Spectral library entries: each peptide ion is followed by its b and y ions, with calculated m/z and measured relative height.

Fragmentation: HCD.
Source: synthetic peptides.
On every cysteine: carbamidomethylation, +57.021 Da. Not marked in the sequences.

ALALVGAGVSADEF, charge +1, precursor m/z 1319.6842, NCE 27
[
185.128 5% b2
256.166 32% b3
369.250 42% b4
468.318 50% b5
525.340 27% b6
568.225 11% y5
596.377 40% b7
653.398 100% b8
667.293 7% y6
724.315 23% y7
752.466 58% b9
795.352 12% y8
839.499 15% b10
852.373 74% y9
951.442 36% y10
1064.526 16% y11
]

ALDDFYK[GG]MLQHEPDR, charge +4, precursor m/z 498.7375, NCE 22
[
175.119 3% y1
185.128 13% b2
300.155 1% b3
327.154 2% y5++
387.199 5% y3
391.183 2% y6++
415.182 2% b4
423.212 5% y9+++
447.725 7% y7++
477.566 5% y10+++
484.230 2% b7++
513.245 21% y8++
516.241 2% y4
526.589 15% y11+++
562.251 3% b5
564.931 7% y12+++
603.274 100% y13+++
634.314 18% y9++
640.968 22% y14+++
653.300 2% y5
715.846 15% y10++
725.314 1% b6
789.380 6% y11++
846.894 3% y12++
904.407 2% y13++
]

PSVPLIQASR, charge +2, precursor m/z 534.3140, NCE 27
[
185.092 18% b2
284.160 14% b3
392.737 19% y7++
442.272 4% y8++
461.247 3% y4
574.331 4% y5
687.415 3% y6
784.468 100% y7
883.536 6% y8
970.568 7% y9
]

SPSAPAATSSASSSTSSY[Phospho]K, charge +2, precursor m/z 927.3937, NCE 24
[
185.092 4% b2
272.124 4% b3
343.161 35% b4
511.251 10% b6
564.207 4% y4
582.288 14% b7
683.336 12% b8
756.317 100% y15++
791.835 18% y16++
835.351 28% y17++
883.878 10% y18++
926.350 12% y8
928.437 9% b11
997.387 4% y9
1084.419 15% y10
1171.451 23% y11
1272.499 30% y12
1343.536 13% y13
1414.573 4% y14
1511.626 75% y15
1582.663 4% y16
]

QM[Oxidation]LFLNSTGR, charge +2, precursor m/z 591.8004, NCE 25
[
175.119 3% y1
232.140 9% y2
276.101 26% b2
333.188 12% y3
389.185 9% b3
397.711 4% y7++
420.220 33% y4
454.253 8% y8++
527.771 5% y9++
534.263 91% y5
536.254 5% b4
647.347 100% y6
649.338 2% b5
794.416 58% y7
907.500 49% y8
1054.535 2% y9
]

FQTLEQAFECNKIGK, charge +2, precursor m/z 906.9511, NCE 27
[
204.134 67% y2
276.134 100% b2
377.182 67% b3
769.388 67% y13++
848.429 33% y7
995.498 67% y8
1066.535 67% y9
1194.594 67% y10
1323.636 67% y11
1537.768 33% y13
]

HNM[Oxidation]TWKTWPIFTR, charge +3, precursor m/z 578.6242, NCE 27
[
175.119 4% y1
252.109 7% b2
317.190 21% y5++
410.229 7% y6++
423.235 8% y3
458.211 11% b7++
500.192 5% b4
524.801 1% y8++
536.319 8% y4
551.250 15% b8++
617.840 1% y9++
633.372 100% y5
668.364 1% y10++
686.271 12% b5
741.882 5% y11++
798.903 17% y12++
814.366 11% b6
819.451 19% y6
915.414 1% b7
920.499 22% y7
1048.594 3% y8
1101.493 3% b8
]